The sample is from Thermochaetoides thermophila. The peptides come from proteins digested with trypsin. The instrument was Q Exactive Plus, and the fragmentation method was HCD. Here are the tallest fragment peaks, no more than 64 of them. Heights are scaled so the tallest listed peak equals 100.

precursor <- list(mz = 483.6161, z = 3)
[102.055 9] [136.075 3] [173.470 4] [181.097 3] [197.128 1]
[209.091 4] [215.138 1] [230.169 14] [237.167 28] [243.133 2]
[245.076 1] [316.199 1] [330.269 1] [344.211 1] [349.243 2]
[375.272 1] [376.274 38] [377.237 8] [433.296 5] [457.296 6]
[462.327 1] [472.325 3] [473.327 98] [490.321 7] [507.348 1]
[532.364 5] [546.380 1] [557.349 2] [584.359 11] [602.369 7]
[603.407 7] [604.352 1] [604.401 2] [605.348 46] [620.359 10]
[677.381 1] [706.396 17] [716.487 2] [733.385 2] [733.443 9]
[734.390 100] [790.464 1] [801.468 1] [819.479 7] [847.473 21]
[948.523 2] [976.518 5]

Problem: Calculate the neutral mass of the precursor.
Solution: 1447.826 Da; that is (m/z − 1.00728) times 3.

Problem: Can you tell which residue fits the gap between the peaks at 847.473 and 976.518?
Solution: The gap comes to 129.045. The residue that fits is glutamate (E), residue mass 129.043.

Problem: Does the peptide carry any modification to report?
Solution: Yes, the following: a TMT 6/10/11-plex tag on the N-terminus and a TMT 6/10/11-plex tag on K8.

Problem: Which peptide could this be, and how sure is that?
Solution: (tmt)-FLDEIEPK(tmt) (confident)

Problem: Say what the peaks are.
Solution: imm E = 102.06; internal EI-CO = 215.14; whole tag = 230.17; y_2++ = 237.17; internal EI = 243.13; internal DE = 245.08; a_1 = 349.24; y_1 = 376.27; b_1 = 377.24; a_2 = 462.33; y_2 = 473.33; b_2 = 490.32; y_3-H2O = 584.36; y_3 = 602.37; b_3 = 605.35; a_4 = 706.40; b_4 = 734.39; a_5 = 819.48; b_5 = 847.47; a_6 = 948.52; b_6 = 976.52

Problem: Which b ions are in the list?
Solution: b1, b2, b3, b4, b5 and b6.

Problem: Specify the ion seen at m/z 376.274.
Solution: At m/z 376.274: y_1, corresponding to the last residue (K), charge 1+.